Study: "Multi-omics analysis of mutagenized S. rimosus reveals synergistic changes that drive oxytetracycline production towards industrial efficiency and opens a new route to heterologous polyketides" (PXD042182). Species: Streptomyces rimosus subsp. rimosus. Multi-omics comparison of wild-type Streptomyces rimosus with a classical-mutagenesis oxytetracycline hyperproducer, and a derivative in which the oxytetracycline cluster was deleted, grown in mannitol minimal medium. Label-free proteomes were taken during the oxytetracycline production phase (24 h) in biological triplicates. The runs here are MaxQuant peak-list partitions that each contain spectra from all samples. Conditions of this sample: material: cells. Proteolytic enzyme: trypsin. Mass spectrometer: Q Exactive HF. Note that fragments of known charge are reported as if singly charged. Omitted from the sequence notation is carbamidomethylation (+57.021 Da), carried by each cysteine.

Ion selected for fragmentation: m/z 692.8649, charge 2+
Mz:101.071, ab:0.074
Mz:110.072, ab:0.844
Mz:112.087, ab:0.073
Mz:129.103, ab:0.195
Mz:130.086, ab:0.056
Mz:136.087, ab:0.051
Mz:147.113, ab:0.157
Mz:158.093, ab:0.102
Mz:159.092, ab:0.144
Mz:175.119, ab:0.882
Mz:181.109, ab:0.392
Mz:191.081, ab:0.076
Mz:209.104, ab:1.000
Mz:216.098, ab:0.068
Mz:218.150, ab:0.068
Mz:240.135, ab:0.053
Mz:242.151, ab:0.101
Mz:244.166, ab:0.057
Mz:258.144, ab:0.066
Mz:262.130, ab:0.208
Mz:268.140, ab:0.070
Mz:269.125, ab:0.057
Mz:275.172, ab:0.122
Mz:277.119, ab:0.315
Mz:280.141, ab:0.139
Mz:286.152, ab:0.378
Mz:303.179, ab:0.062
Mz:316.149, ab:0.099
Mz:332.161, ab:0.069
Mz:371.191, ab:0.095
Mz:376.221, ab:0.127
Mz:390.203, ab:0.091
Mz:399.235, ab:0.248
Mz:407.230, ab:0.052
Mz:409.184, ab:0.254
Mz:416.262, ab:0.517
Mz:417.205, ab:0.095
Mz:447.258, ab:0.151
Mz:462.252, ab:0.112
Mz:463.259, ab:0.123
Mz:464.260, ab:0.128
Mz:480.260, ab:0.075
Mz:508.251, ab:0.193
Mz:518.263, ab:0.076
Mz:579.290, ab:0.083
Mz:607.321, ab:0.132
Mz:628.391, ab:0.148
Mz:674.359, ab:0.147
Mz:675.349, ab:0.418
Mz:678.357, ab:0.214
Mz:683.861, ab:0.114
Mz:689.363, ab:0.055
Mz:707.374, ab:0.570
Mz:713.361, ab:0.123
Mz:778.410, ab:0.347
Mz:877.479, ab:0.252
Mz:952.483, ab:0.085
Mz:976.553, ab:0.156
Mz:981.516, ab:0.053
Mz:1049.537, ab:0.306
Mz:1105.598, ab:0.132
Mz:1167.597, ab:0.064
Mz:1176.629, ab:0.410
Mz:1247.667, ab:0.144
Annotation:
| m/z | ion |
|---|---|
| 147.113 | y1 +K |
| 218.150 | y2 +A |
| 376.221 | y4 +GT |
| 447.258 | y5 +A |
| 707.374 | y7 +PY |
| 778.410 | y8 +A |
| 877.479 | y9 +V |
| 976.553 | y10 +V |
| 1105.598 | y11 +E |
| 1176.629 | y12 +A |
| 1247.667 | y13 +A |
| 209.104 | b2 +HA |
| 280.141 | b3 +A |
| 409.184 | b4 +E |
| 508.251 | b5 +V |
| 607.321 | b6 +V |
| 678.357 | b7 +A |
| 129.103 | y1-H2O |
| 130.086 | y1-NH3 |
| 689.363 | y7-H2O |
| 480.260 | y10-NH3(2+) |
| 262.130 | b3-H2O |
| 181.109 | a2 |
| 683.861 | prec-H2O(2+) |
| 332.161 | internal APY |
| 371.191 | internal AAEV |
| 110.072 | Imm-H |
Peptide matches: {"HAAEVVAPYAGTAK": "99%"}
Modified residues: none
Error: +0.4 ppm
Bonds covered: 11 of 13
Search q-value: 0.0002
From protein: Transcriptional regulator (SRIMR7_19790, A0ABY3Z3Q5)
Organism: Streptomyces rimosus
Stretches of unproven order: P8-Y9, G11-T12